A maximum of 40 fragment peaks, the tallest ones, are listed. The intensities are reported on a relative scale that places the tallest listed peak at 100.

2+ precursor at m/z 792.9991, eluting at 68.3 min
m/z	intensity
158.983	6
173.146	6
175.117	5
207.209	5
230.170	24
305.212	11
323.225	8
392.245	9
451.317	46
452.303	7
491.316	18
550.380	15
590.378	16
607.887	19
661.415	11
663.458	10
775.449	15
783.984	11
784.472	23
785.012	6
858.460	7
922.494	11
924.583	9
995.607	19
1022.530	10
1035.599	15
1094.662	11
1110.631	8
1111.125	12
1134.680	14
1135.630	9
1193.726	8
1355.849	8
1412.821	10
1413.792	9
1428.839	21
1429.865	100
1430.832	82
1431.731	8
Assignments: 451.32 [y1 +K[TMTpro]], 550.38 [y2 +V], 663.46 [y3 +I], 924.58 [y5 +NF], 995.61 [y6 +A], 1094.66 [y7 +V], 1193.73 [y8 +V], 392.25 [b1 +[TMTpro]-S], 491.32 [b2 +V], 590.38 [b3 +V], 661.42 [b4 +A], 775.45 [b5 +N], 1035.60 [b7 +FI], 1134.68 [b8 +V], 783.98 [p-H2O(2+)], 784.47 [p-NH3(2+)], 305.21 [intact tag]
First choice: [TMTpro]-SVVANFIVK[TMTpro]
Estimated confidence: 0.99
Next best: none close
Calculated monoisotopic mass: 1583.9896 Da
Precursor error: -3.8 ppm
Matched intensity: 41%
Cleavages seen: 8 of 8
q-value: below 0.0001
Observed mass: 1583.984 Da

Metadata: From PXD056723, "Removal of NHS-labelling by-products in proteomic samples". The study covers Homo sapiens and Bos taurus. Conditions of this sample: strain: Expi293; material: cell line tryptic peptides; treatment: Tris quench. enzyme=trypsin. Fragmentation by HCD; spectra measured on Orbitrap Ascend.